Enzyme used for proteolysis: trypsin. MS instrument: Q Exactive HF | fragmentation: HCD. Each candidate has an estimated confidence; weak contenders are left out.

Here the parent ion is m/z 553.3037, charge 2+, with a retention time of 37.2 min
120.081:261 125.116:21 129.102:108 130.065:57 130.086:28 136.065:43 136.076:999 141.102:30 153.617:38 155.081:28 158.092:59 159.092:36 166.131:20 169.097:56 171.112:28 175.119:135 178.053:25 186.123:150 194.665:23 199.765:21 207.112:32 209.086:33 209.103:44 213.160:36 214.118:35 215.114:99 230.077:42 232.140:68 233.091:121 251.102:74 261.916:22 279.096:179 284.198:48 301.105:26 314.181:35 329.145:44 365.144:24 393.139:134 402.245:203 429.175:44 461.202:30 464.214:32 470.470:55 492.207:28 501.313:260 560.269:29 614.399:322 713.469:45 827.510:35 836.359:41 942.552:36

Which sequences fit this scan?
- YDNVLVAVGR, 99%

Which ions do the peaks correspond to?
175.119 (y1); 232.140 (y2); 402.245 (y4); 501.313 (y5); 614.399 (y6); 713.469 (y7); 827.510 (y8); 279.096 (b2); 393.139 (b3); 492.207 (b4); 158.092 (y1-NH3); 215.114 (y2-NH3); 314.181 (y3-NH3); 251.102 (a2); 365.144 (a3); 464.214 (a4); 171.112 (internal-VA); 186.123 (internal-NV-CO); 213.160 (internal-VL); 214.118 (internal-NV); 230.077 (internal-DN); 284.198 (internal-LVA); 329.145 (internal-DNV); 136.076 (imm(Y))

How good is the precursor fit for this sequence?
Error +0.1 ppm vs. calculated m/z 553.3037.

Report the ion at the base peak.
At m/z 136.076 the ion is imm(Y), which denotes the immonium ion of tyrosine.

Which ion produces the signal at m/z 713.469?
Identity of m/z 713.469: y7 - the last 7 residues (VLVAVGR), charge 1+.